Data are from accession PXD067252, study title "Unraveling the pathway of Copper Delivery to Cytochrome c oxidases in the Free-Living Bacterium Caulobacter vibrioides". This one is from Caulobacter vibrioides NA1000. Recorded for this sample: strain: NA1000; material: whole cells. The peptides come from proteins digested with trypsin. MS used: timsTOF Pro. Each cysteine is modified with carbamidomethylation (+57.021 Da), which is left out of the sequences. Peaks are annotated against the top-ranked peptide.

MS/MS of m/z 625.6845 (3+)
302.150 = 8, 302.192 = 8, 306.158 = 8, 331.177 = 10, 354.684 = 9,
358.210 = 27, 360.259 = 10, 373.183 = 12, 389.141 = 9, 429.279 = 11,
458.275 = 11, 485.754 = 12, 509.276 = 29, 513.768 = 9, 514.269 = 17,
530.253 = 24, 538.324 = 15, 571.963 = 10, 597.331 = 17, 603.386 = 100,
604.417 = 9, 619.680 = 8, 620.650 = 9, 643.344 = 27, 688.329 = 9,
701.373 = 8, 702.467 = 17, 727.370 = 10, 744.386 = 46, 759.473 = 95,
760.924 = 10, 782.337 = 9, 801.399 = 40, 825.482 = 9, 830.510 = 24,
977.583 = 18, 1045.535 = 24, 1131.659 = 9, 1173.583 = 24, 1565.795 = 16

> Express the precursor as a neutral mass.
1874.032 Da, the result of (m/z minus 1.00728) times 3.

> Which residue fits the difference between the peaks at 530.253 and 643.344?
The observed gap, 113.091, agrees with the residue mass of leucine or isoleucine (L/I), 113.084.

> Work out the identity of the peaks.
603.386 y5
759.473 y7
744.386 b7
801.399 b8
358.210 internal PFL
643.344 b6
530.253 b5
1045.535 b10
1173.583 b12
830.510 y8
977.583 y9
702.467 y6
514.269 b10-H2O²⁺
373.183 internal GPFA
727.370 b7-NH3
1131.659 y11
302.150 internal GPF
302.192 y5²⁺
619.680 parent-H2O³⁺

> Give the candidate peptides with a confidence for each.
AKSDQLTGPFAGVPFLVK
Match probability: 99%